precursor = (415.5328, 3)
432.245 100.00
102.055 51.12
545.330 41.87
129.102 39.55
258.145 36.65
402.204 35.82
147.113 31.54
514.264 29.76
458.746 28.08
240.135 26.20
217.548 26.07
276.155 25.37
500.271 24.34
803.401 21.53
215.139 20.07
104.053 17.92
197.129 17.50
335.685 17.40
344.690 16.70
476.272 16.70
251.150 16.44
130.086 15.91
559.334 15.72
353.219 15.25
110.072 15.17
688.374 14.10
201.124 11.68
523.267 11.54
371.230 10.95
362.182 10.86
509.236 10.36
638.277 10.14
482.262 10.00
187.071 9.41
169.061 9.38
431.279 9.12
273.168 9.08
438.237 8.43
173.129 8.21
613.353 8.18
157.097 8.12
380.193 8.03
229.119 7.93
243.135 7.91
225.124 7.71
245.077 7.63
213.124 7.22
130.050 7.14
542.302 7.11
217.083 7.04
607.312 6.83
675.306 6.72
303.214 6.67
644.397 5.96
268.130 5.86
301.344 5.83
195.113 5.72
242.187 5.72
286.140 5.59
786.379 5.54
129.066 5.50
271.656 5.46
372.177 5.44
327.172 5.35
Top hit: HLEEEMSLEK
Match probability: 0.99
Other possibilities: nothing close
Molecular formula: C52H85N13O20S; Precursor error: +0.9 ppm; Neutral mass: 1243.577 Da
Peak annotations: 102.055 E immonium, 104.053 M immonium, 110.072 H immonium, 129.102 y1-H2O, 130.086 y1-NH3, 147.113 y1, 251.150 b2, 258.145 y2-H2O, 276.155 y2, 362.182 b3-H2O, 371.230 y3-H2O, 372.177 int LEE, 380.193 b3, 476.272 y4, 509.236 b4, 607.312 y5, 638.277 b5
Likely also present: EGVLGVEK [z=2] - 187.071 b2, 286.140 b3, 432.245 y4, 545.330 y5, 644.397 y6

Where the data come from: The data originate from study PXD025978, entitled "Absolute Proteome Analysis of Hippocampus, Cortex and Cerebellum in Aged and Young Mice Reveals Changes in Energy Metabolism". The sample analysed here came from Mus musculus. The protease here was trypsin. MS2 spectra: HCD, acquired on Q Exactive HF.